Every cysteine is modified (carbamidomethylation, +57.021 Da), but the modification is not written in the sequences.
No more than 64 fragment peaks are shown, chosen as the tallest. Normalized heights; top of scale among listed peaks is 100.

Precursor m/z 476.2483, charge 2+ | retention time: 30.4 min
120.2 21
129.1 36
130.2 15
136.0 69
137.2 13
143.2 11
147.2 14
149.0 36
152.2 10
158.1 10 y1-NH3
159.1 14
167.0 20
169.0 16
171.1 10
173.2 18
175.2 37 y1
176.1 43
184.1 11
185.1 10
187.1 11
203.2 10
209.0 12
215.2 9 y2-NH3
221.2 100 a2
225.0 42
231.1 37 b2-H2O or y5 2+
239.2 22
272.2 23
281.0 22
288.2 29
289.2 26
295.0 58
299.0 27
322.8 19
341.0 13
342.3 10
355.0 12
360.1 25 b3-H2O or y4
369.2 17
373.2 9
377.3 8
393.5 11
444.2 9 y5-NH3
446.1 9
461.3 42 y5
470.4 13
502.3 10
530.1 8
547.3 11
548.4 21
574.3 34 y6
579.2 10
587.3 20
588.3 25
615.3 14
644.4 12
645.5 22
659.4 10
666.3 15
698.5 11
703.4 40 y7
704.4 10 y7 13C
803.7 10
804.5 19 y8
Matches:
* FTELTAGGR | 0.99
Mods: none; Error: -0.1 ppm; Intensity explained: 28%; Bond coverage: 5 of 8; Neutral mass: 950.482 Da; Residues the ladder does not order: T5-G8

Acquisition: The sample was taken from Mycolicibacterium smegmatis. Conditions of this sample: material: whole cells; medium: Middlebrook 7H9; time: mid-exponential phase (OD600 0.8); genotype: nagA deletion mutant. The sample was digested using trypsin. Which instrument? Orbitrap Fusion. Fragment tolerance: 0.5 m/z.